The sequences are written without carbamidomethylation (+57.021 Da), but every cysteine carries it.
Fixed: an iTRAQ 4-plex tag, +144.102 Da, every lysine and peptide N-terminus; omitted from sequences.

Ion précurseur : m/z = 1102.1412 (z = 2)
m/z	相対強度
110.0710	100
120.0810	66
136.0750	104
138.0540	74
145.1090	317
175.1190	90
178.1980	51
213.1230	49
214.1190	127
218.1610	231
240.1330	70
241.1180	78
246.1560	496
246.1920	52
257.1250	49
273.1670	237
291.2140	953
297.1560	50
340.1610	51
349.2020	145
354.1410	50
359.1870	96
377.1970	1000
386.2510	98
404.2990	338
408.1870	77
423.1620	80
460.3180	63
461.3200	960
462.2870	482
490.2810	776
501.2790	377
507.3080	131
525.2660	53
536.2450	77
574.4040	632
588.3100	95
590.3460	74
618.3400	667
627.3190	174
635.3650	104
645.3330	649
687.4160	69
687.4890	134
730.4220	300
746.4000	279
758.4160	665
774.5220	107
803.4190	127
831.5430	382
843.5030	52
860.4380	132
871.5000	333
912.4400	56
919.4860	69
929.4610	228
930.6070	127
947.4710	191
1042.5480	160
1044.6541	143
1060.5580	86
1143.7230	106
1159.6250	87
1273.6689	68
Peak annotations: {"y1": 291.2140, "y2": 404.2990, "y3": 461.3200, "y4": 574.4040, "y5": 687.4890, "y6": 774.5220, "y7": 831.5430, "y8": 930.6070, "y9": 1044.6541, "y10": 1143.7230, "b1": 246.1560, "b2": 377.1970, "b3": 490.2810, "b4": 618.3400, "b5": 746.4000, "b6": 803.4190, "b7": 860.4380, "b8": 947.4710, "b9": 1060.5580, "b10": 1159.6250, "b11": 1273.6689, "b2-H2O": 359.1870, "b8-H2O": 929.4610, "b9-H2O": 1042.5480, "a1": 218.1610, "a2": 349.2020, "a3": 462.2870, "a4": 590.3460, "int(VN)": 214.1190, "int(QQ)": 257.1250, "whole tag": 145.1090}
Peptide call: TMIQQGGSIVNVGSIIGLK
Confidence in the match: 0.99
Other possibilities: n/a
Mods: only the fixed ones
Error: +1.3 ppm
Bond coverage: 18 of 18
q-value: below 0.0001
Residues the ladder does not order: none

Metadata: The sample was obtained from Mus musculus. Conditions of this sample: material: sperm; itraq mix: Cmtm4 knockout and wild type. Enzymatic digestion was performed using trypsin. The spectra were recorded on Q Exactive.